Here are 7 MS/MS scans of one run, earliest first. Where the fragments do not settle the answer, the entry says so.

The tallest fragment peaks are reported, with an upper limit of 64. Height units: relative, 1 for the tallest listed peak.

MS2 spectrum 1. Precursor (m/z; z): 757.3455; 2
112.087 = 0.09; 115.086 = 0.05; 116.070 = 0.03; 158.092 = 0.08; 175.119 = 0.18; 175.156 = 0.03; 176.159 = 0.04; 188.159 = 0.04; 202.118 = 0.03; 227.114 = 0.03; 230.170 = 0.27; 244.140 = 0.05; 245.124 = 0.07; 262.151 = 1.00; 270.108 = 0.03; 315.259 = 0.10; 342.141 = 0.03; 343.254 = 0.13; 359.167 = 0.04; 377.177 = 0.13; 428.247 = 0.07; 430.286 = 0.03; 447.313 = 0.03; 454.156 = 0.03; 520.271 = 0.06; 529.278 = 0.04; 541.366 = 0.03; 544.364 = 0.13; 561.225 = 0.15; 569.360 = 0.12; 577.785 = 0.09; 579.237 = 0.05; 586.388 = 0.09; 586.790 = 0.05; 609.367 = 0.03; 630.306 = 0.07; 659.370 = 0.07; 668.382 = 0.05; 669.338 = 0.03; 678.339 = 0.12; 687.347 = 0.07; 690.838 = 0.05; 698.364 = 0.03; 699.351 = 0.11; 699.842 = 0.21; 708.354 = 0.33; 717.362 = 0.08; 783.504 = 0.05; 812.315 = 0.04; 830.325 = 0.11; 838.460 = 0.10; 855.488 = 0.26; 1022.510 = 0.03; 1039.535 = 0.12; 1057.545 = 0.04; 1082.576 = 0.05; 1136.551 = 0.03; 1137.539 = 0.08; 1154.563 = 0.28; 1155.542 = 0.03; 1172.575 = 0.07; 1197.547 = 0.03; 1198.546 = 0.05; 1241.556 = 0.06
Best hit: [TMT6plex]-ISRPGDS[Phospho]DDSR, high, 98%
Calculated monoisotopic mass: 1512.6773 Da | Precursor error: -0.5 ppm | Intensity explained: 65% | Protein: Heterogeneous nuclear ribonucleoprotein L (HNRNPL, P14866) | Observed mass: 1512.676 Da | Stretches of unproven order: P4-D6, S7-D8
Peak assignments:
175.119 y1+
262.151 y2+
377.177 y3+
343.254 b1+
430.286 b2+
586.388 b3+
855.488 b6+
428.247 b6++
158.092 y1-NH3+
244.140 y2-H2O+
245.124 y2-NH3+
359.167 y3-H2O+
561.225 y5-H3PO4+
830.325 y8-H3PO4+
569.360 b3-NH3+
838.460 b6-NH3+
1039.535 b8-H3PO4+
520.271 b8-H3PO4++
1154.563 b9-H3PO4+
577.785 b9-H3PO4++
315.259 a1+
708.354 p-H3PO4++
270.108 internal-PGD
112.087 immonium R-NH3
230.170 intact tag

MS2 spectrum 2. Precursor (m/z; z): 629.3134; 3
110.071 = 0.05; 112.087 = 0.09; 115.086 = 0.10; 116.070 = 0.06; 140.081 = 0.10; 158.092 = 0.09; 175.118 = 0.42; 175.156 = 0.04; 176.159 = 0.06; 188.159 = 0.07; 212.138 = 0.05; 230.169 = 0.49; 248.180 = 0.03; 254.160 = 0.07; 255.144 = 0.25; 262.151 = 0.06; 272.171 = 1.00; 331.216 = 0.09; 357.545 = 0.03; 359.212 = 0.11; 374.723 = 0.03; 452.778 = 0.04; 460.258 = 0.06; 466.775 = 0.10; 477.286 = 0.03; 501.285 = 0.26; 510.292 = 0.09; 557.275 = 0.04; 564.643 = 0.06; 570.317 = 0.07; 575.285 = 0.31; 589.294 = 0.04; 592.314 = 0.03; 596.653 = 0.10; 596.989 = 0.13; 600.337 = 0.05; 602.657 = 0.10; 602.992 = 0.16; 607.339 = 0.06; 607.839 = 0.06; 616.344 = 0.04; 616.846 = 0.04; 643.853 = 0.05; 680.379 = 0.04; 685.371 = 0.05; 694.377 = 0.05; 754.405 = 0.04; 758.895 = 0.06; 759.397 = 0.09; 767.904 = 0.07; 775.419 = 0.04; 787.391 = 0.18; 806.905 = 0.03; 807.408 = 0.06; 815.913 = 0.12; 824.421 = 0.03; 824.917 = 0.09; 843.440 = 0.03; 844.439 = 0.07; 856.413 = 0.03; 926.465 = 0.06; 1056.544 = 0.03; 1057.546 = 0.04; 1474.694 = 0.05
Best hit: [TMT6plex]-ETDK[TMT6plex]S[Phospho]PTSTEPR, high, 99%
Calculated monoisotopic mass: 1884.9236 Da | Precursor error: -2.8 ppm | Intensity explained: 66% | Protein: Centriole, cilia and spindle-associated protein (CCSAP, Q6IQ19) | Observed mass: 1884.918 Da | Stretches of unproven order: P6-T7, S8-E10
Peak assignments:
175.118 y1+
272.171 y2+
589.294 y5+
787.391 y7+
359.212 b1+
460.258 b2+
575.285 b3+
466.775 b4++
856.413 b11++
158.092 y1-NH3+
254.160 y2-H2O+
255.144 y2-NH3+
607.339 y9-H3PO4++
557.275 b3-H2O+
501.285 b5-H3PO4++
600.337 b7-H3PO4++
643.853 b8-H3PO4++
694.377 b9-H3PO4++
758.895 b10-H3PO4++
331.216 a1+
596.653 p-H3PO4+++
112.087 immonium R-NH3
230.169 intact tag
596.989 p-H3PO4+++ M+1
607.839 y9-H3PO4++ M+1
759.397 b10-H3PO4++ M+1

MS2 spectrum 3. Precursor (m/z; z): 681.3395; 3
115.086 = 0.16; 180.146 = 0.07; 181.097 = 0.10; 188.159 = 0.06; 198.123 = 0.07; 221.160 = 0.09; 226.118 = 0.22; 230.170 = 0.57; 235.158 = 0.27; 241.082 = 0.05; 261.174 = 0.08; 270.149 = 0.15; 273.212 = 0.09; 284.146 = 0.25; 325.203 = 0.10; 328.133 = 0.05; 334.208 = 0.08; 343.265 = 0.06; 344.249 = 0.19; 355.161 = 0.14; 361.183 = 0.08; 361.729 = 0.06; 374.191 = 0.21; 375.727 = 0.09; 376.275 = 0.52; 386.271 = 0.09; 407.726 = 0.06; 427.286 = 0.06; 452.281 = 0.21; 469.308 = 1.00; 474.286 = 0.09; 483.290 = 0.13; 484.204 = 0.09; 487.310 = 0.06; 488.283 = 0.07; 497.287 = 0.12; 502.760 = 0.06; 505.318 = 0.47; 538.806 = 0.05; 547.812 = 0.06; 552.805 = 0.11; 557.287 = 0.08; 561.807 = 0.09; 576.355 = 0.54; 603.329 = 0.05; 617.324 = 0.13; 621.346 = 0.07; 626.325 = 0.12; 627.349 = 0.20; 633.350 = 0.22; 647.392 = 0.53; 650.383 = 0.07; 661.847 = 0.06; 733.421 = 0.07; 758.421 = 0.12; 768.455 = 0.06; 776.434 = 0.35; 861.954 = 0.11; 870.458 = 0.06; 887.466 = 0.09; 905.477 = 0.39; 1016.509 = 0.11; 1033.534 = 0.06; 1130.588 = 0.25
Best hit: [TMT6plex]-RT[Phospho]PTM[Oxidation]PQEEAAEK[TMT6plex], high, 99%
Calculated monoisotopic mass: 2040.9957 Da | Precursor error: +0.5 ppm | Intensity explained: 64% | Protein: Isoform 2 of Cyclin-dependent kinase 12 (CDK12, Q9NYV4-2) | Observed mass: 2040.997 Da | Stretches of unproven order: P3-M5
Peak assignments:
376.275 y1+
505.318 y2+
576.355 y3+
647.392 y4+
776.434 y5+
905.477 y6+
1033.534 y7+
1130.588 y8+
386.271 b1+
284.146 b2++
487.310 y2-H2O+
758.421 y5-H2O+
887.466 y6-H2O+
1016.509 y7-NH3+
557.287 y8-NH3++
469.308 b2-H3PO4+
235.158 b2-H3PO4++
334.208 b4-H3PO4++
374.191 b4-H2O++
407.726 b5-H3PO4++
198.123 internal-PQ-CO
226.118 internal-PQ
355.161 internal-PQE
484.204 internal-PQEE
230.170 intact tag

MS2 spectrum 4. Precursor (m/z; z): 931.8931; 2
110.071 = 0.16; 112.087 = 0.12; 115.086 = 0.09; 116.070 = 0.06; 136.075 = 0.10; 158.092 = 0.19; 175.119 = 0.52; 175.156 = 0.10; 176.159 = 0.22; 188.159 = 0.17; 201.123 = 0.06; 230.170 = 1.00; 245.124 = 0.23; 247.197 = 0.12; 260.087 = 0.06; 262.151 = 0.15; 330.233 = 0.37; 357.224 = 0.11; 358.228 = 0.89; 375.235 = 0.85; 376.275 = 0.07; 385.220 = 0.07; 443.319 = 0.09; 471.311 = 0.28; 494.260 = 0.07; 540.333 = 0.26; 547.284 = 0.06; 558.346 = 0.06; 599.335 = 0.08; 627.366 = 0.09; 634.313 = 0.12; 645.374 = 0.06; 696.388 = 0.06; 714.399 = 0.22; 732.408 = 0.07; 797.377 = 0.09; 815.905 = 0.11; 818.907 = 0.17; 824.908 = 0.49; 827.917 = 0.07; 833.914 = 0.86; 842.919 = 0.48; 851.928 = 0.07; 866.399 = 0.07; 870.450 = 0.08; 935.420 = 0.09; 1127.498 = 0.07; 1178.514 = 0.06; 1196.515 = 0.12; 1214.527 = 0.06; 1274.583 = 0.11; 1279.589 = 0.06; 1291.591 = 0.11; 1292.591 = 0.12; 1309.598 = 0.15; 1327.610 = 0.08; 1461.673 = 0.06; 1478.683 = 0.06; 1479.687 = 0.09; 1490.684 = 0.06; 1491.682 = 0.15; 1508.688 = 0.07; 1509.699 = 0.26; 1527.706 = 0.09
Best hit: [TMT6plex]-QLSSSS[Phospho]S[Phospho]YSGDISR, medium, 75%; [TMT6plex]-QLSSS[Phospho]SS[Phospho]YSGDISR, very low, 10%; [TMT6plex]-QLS[Phospho]SSSS[Phospho]YSGDISR, very low, 5%
Localization is not certain.
Protein: Multidrug resistance-associated protein 1 (ABCC1, P33527) | Observed mass: 1861.772 Da
Peak assignments (best match):
175.119 y1+
262.151 y2+
375.235 y3+
547.284 y5+
634.313 y6+
797.377 y7+
358.228 b1+
471.311 b2+
558.346 b3+
645.374 b4+
732.408 b5+
158.092 y1-NH3+
245.124 y2-NH3+
357.224 y3-H2O+
866.399 y8-H3PO4+
540.333 b3-H2O+
627.366 b4-H2O+
714.399 b5-H2O+
330.233 a1+
443.319 a2+
201.123 internal-LS
260.087 internal-SGD
112.087 immonium R-NH3
136.075 immonium Y
230.170 intact tag

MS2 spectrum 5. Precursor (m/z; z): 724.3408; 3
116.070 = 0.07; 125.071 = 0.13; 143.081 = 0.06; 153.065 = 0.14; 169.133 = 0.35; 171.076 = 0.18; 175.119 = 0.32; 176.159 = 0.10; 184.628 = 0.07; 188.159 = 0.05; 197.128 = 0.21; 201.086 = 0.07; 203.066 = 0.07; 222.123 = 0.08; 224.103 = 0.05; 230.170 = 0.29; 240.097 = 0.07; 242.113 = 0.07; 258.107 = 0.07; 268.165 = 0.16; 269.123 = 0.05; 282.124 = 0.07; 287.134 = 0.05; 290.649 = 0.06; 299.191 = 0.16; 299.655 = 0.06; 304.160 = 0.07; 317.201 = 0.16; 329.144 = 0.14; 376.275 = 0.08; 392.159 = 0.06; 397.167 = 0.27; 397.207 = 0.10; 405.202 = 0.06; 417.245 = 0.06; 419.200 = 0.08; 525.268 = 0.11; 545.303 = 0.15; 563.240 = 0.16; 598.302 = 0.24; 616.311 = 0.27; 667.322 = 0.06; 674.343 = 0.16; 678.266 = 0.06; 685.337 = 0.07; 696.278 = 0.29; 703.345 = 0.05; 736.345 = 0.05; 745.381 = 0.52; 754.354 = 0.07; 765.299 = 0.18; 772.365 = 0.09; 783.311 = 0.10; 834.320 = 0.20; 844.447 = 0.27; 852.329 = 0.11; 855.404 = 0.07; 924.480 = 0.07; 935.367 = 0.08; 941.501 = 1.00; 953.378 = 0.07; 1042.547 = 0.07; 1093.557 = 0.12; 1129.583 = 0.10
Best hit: [TMT6plex]-S[Phospho]PSDSSTASTPVAEQIER, fairly high, 95%
Calculated monoisotopic mass: 2169.9994 Da | Precursor error: +0.5 ppm | Intensity explained: 69% | Protein: Drebrin (DBN1, Q16643) | Observed mass: 2170.001 Da | Stretches of unproven order: P2-D4, S6-A8
Peak assignments:
175.119 y1+
304.160 y2+
417.245 y3+
545.303 y4+
674.343 y5+
745.381 y6+
844.447 y7+
941.501 y8+
1042.547 y9+
1129.583 y10+
397.167 b1+
696.278 b4+
783.311 b5+
287.134 y2-NH3+
924.480 y8-NH3+
563.240 b3-H2O+
598.302 b4-H3PO4+
678.266 b4-H2O+
685.337 b5-H3PO4+
765.299 b5-H2O+
772.365 b6-H3PO4+
852.329 b6-H2O+
953.378 b7-H2O+
169.133 internal-PV-CO
197.128 internal-PV
201.086 internal-AE
203.066 internal-SD
240.097 internal-EQ-H2O
258.107 internal-EQ
268.165 internal-PVA
329.144 internal-AEQ
397.207 internal-PVAE
525.268 internal-PVAEQ
230.170 intact tag

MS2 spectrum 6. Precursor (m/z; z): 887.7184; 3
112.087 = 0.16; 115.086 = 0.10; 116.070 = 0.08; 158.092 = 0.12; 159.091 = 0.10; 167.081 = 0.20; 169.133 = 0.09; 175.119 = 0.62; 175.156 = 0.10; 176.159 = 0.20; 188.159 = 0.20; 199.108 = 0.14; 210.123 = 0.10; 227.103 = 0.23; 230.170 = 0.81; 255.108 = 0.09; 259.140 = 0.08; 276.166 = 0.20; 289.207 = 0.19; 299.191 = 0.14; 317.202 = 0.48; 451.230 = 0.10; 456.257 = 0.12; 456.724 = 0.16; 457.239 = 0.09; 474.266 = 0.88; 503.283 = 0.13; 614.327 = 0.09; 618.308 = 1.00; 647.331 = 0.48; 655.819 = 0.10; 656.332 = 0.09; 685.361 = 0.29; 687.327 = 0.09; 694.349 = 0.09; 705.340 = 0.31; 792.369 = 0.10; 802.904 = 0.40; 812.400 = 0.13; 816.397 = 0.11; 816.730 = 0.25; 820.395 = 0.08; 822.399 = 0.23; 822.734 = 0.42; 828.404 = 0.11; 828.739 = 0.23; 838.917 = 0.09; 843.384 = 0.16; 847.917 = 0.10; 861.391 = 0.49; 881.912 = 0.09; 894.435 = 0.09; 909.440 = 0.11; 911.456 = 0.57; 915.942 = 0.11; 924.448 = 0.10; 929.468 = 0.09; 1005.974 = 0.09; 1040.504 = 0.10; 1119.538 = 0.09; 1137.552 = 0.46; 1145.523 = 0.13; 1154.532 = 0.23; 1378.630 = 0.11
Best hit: [TMT6plex]-SWDSSS[Phospho]PVDRPEPEAAS[Phospho]PTTR, high, 98%
Calculated monoisotopic mass: 2660.1360 Da | Precursor error: -1.0 ppm | Intensity explained: 65% | Protein: Zinc finger C3HC-type protein 1 (ZC3HC1, Q86WB0) | Observed mass: 2660.133 Da | Stretches of unproven order: S6-S17, P18-T19
Peak assignments:
175.119 y1+
276.166 y2+
474.266 y4+
317.202 b1+
503.283 b2+
618.308 b3+
705.340 b4+
792.369 b5+
158.092 y1-NH3+
259.140 y2-NH3+
456.257 y4-H2O+
457.239 y4-NH3+
614.327 y6-H3PO4+
685.361 y7-H3PO4+
911.456 y9-H3PO4+
1040.504 y10-H3PO4+
1137.552 y11-H3PO4+
647.331 y12-H3PO4++
802.904 y15-H3PO4++
843.384 y15-NH3++
687.327 b4-H2O+
861.391 b6-H3PO4+
289.207 a1+
199.108 internal-PT
227.103 internal-PE
694.349 internal-PVDRPE
112.087 immonium R-NH3
159.091 immonium W
230.170 intact tag

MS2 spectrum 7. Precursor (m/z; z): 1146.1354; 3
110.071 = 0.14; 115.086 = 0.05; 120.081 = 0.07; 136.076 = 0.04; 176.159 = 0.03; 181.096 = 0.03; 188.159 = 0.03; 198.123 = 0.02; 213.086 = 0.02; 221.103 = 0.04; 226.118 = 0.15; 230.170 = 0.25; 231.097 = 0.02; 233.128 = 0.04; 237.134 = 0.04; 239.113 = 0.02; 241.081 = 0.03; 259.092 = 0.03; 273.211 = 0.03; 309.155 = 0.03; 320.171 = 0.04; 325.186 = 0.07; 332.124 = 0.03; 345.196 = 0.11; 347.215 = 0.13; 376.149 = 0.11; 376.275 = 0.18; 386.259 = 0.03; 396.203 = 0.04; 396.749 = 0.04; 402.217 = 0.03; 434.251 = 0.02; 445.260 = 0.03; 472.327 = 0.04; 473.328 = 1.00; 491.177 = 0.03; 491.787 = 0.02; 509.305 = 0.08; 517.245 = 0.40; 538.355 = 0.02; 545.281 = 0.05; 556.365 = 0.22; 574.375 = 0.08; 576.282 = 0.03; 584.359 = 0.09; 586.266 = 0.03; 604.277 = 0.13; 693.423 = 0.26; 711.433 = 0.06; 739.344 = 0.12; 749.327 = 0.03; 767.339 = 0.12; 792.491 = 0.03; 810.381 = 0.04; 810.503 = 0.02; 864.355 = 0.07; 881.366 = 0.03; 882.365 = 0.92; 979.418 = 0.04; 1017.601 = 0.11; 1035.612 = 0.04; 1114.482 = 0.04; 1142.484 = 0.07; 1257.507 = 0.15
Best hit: [TMT6plex]-DGDSYDPYDFS[Phospho]DTEEEM[Oxidation]PQVHT[Phospho]PK[TMT6plex], low, 45%; [TMT6plex]-DGDSYDPYDFSDT[Phospho]EEEM[Oxidation]PQVHT[Phospho]PK[TMT6plex], very low, 35%; [TMT6plex]-DGDSYDPYDFS[Phospho]DT[Phospho]EEEM[Oxidation]PQVHTPK[TMT6plex], very low, 15%
Localization is not certain.
Protein: DNA replication licensing factor MCM3 (MCM3, P25205) | Observed mass: 3435.384 Da
Peak assignments (best match):
376.275 y1+
473.328 y2+
396.203 y4++
345.196 b1+
402.217 b2+
517.245 b3+
604.277 b4+
767.339 b5+
882.365 b6+
979.418 b7+
1142.484 b8+
1257.507 b9+
556.365 y3-H3PO4+
693.423 y4-H3PO4+
347.215 y4-H3PO4++
792.491 y5-H3PO4+
396.749 y5-H3PO4++
1017.601 y7-H3PO4+
509.305 y7-H3PO4++
586.266 b4-H2O+
749.327 b5-H2O+
864.355 b6-H2O+
576.282 a4+
739.344 a5+
1114.482 a8+
198.123 internal-PQ-CO
213.086 internal-DP
226.118 internal-PQ
231.097 internal-TE
237.134 internal-VH
241.081 internal-EE-H2O
259.092 internal-EE
325.186 internal-PQV
376.149 internal-YDP
491.177 internal-DPYD
110.071 immonium H
120.081 immonium F
136.076 immonium Y
230.170 intact tag

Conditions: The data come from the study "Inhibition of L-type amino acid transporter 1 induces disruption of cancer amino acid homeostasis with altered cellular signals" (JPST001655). Species sampled: Homo sapiens. Sample details: material: biliary tract cancer cells; strain: KKU-100; time: 30 min; extract: Fe(III)-IMAC phosphopeptide enrichment. The proteins underwent trypsin digestion. The spectra were recorded on Q Exactive.